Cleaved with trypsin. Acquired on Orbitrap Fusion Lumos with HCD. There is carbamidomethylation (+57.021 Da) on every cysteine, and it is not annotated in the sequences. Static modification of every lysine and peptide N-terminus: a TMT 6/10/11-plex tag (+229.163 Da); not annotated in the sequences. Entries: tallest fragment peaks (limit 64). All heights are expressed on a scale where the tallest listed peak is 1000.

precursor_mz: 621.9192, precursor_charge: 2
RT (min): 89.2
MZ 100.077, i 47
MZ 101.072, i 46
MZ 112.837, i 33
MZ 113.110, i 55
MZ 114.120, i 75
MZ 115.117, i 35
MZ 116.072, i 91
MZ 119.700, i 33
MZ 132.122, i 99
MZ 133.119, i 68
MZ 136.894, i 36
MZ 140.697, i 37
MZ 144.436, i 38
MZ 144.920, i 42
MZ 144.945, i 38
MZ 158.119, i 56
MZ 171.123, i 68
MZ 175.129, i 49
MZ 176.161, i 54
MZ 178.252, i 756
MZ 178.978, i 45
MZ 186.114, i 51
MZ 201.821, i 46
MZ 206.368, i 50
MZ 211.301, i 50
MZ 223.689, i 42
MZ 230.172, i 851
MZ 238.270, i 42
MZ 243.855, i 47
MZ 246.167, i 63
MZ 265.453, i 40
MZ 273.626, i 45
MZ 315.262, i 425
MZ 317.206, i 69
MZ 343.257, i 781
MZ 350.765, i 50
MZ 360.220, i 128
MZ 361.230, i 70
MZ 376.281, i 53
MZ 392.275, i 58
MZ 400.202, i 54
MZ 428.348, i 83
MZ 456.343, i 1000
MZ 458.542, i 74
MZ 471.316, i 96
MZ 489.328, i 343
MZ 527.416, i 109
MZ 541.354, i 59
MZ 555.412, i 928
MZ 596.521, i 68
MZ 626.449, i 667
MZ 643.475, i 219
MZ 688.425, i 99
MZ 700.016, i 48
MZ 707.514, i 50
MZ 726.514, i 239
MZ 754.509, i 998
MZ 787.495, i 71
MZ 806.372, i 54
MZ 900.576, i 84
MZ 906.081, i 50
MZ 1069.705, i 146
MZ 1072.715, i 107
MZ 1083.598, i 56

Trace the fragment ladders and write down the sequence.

At charge 2+, a precursor m/z of 621.9192 gives a neutral mass of 1241.824 Da.

y series, reading in from the C-terminus, initial value water plus a proton (19.018):
y1 376.281: +357.263 = K(+229.16)
y2 489.328: +113.047 = P(+15.99)
y4 688.425: +199.097 = a gap consistent with A + Q
y5 787.495: +99.070 = V
y6 900.576: +113.081 = L/I
Delta (MH+ - last y): 342.26 = L/I with the terminal +229.16

Beginning at a proton (1.007), read the b ions from the N-terminus:
b1 343.257: +342.250 = L/I with the terminal +229.16
b2 456.343: +113.086 = L/I
b3 555.412: +99.069 = V
b4 626.449: +71.037 = A
b5 754.509: +128.060 = Q
What remains between the final b ion and the whole peptide (MH+, less water)? 470.31 = a stretch that the mass alone does not identify

The matched peptide is ILVAQP(ox)K, calculated mass 1241.811 Da. The steps do not tell L from I, so the letters chosen there are not shown by the ladders.

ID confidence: probable
Fragment annotation:
376.281: y1
489.328: y2
688.425: y4
787.495: y5
900.576: y6
343.257: b1
456.343: b2
555.412: b3
626.449: b4
754.509: b5
471.316: y2-H2O
315.262: a1
428.348: a2
527.416: a3
726.514: a5
101.072: imm. Q
230.172: cleaved tag